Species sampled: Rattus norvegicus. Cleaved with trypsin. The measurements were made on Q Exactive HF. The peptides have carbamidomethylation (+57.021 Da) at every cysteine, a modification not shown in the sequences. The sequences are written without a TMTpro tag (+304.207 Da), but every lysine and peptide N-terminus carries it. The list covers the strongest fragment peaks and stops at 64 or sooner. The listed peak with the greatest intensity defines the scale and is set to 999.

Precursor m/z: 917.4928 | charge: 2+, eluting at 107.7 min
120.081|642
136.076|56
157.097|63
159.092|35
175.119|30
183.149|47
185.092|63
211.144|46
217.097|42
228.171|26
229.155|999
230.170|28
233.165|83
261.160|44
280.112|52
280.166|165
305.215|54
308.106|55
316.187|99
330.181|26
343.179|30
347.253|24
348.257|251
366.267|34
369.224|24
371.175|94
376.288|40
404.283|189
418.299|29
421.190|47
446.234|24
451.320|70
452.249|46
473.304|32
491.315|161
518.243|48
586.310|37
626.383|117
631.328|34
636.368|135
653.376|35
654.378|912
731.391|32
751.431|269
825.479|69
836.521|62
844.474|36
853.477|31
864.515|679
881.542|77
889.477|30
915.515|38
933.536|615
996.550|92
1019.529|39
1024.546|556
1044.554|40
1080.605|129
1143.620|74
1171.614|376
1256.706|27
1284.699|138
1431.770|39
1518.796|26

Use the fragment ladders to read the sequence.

The 2+ precursor ion, m/z 917.4928, has neutral mass 1832.971 Da.

From a start of one proton (1.007), the b ions read from the N-terminal end:
b1 404.283: +403.276 = V with the terminal +304.21
b2 491.315: +87.032 = S
b3 654.378: +163.063 = Y
b4 751.431: +97.053 = P
b5 864.515: +113.084 = L/I
b6 1024.546: +160.031 = C(+57.02)
b7 1171.614: +147.068 = F
b8 1284.699: +113.085 = L/I
b9 1431.770: +147.071 = F
b10 1518.796: +87.026 = S
MH+ minus water minus the last b ion: 297.17 = a gap of unknown composition

Putting the steps together: VSYPLCFLFS{297.17}. This is not a full sequence. Each L may be isoleucine.

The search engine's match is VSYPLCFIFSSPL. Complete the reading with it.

SPL accounts for the 297.17 gap (calc. 297.169).
Peptide mass: 1832.971 Da (calculated).

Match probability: 99%
Interpreted peaks:
m/z 120.081: imm F
m/z 136.076: imm Y
m/z 157.097: internal-SP-CO
m/z 185.092: internal-SP
m/z 211.144: y2-H2O+
m/z 229.155: y2+
m/z 233.165: internal-FI-CO
m/z 261.160: internal-FI
m/z 280.112: internal-CF-CO
m/z 305.215: whole tag
m/z 308.106: internal-CF
m/z 316.187: y3+
m/z 371.175: internal-PLC
m/z 376.288: a1+
m/z 404.283: b1+
m/z 421.190: internal-LCF
m/z 473.304: b2-H2O+
m/z 491.315: b2+
m/z 518.243: internal-PLCF
m/z 626.383: a3+
m/z 631.328: internal-PLCFI
m/z 636.368: b3-H2O+
m/z 654.378: b3+
m/z 751.431: b4+
m/z 836.521: a5+
m/z 864.515: b5+
m/z 996.550: a6+
m/z 1024.546: b6+
m/z 1143.620: a7+
m/z 1171.614: b7+
m/z 1256.706: a8+
m/z 1284.699: b8+
m/z 1431.770: b9+
m/z 1518.796: b10+